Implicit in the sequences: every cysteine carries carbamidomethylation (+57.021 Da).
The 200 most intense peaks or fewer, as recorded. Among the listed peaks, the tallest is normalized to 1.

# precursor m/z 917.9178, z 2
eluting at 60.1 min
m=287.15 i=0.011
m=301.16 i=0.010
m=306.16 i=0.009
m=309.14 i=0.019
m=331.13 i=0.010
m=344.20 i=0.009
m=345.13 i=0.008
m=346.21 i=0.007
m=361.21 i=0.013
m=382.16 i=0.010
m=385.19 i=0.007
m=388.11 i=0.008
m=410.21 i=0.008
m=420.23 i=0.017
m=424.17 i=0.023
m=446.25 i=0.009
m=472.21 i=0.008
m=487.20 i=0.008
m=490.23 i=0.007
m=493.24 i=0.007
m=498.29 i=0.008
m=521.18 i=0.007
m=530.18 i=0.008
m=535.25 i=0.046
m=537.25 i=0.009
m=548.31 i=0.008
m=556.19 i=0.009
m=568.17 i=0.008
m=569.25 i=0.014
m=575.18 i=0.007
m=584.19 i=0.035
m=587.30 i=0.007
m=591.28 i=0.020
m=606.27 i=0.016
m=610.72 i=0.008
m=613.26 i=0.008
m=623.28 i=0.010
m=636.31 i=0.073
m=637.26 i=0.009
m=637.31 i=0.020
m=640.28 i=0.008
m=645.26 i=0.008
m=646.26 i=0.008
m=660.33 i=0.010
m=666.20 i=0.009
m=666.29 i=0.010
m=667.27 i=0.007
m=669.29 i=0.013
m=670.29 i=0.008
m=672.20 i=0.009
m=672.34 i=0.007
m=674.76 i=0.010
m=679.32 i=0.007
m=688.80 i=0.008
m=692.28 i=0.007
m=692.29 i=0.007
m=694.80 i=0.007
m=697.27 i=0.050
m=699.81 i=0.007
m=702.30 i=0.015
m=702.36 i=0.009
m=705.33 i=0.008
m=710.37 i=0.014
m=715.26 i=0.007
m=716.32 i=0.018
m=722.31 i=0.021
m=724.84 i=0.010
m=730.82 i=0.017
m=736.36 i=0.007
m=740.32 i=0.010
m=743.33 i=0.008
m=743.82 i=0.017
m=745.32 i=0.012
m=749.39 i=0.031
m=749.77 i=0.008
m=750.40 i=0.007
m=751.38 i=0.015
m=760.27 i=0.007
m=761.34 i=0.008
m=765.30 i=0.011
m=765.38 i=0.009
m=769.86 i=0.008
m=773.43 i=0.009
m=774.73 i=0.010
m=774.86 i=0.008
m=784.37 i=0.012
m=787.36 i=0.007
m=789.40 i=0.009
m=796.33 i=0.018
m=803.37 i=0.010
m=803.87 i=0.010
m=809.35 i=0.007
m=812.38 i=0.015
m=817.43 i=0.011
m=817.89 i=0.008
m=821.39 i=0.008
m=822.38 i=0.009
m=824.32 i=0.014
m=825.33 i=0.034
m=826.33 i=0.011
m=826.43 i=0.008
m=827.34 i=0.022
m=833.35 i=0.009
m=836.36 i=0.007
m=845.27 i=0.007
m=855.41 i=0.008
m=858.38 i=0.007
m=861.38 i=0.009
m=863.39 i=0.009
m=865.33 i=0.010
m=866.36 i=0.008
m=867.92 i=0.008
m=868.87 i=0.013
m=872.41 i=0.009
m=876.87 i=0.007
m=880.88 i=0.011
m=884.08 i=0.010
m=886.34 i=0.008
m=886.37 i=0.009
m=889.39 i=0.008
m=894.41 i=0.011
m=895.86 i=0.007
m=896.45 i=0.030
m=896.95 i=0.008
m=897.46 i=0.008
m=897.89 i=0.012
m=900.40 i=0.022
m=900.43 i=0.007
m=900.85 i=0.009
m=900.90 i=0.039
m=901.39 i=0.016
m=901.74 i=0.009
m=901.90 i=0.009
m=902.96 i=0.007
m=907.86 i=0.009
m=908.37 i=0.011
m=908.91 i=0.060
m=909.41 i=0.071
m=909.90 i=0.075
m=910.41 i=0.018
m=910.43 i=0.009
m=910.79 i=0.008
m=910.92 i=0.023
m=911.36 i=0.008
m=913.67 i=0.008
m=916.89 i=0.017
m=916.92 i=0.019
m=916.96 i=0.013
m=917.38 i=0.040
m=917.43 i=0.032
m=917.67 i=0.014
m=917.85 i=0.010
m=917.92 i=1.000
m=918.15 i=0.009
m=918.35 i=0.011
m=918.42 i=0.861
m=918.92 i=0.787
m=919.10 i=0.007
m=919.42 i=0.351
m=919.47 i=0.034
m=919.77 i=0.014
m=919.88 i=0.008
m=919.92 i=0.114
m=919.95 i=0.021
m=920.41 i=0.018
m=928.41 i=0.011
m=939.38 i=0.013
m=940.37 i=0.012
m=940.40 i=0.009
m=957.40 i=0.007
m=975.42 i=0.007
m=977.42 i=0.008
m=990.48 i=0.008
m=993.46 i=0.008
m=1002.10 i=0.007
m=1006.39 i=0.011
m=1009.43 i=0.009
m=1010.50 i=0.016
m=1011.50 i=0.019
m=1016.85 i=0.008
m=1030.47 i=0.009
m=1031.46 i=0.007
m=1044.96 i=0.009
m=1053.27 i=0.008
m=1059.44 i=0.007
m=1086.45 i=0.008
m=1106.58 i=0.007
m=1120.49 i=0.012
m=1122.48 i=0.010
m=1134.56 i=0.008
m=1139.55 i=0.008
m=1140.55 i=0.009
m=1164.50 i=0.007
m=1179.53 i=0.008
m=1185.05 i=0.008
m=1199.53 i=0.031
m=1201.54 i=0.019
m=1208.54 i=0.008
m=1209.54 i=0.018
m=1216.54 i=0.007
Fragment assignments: 917.92 -> precursor(2+), 918.42 -> precursor(2+) 13C, 918.92 -> precursor(2+) 13C2, 919.42 -> precursor(2+) 13C3, 636.31 -> y5, 909.41 -> precursor-H2O(2+) 13C, 908.91 -> precursor-H2O(2+), 697.27 -> b6, 535.25 -> y4, 584.19 -> b5, 825.33 -> b7, 1199.53 -> b10, 749.39 -> y6, 896.45 -> y7, 637.31 -> y5 13C, 1011.50 -> y8 13C, 420.23 -> y3, 1010.50 -> y8, 939.38 -> b8, 826.33 -> b7 13C, 993.46 -> y8-NH3, 1086.45 -> b9, 889.39 -> y14(2+), 897.46 -> y7 13C, 836.36 -> b14-NH3(2+), 750.40 -> y6 13C
Leading candidate: GHNDCIQNFITDCLK
Chance of being right: 99%
PTMs: only the fixed ones | Formula: C76H119N23O26S2 | Matched intensity: 64% | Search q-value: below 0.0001

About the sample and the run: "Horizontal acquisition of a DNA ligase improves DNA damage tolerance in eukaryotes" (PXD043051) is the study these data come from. The sample derives from Adineta vaga. The sample: material: whole animal soluble protein extract. Enzyme: trypsin. Note that the instrument was timsTOF Pro.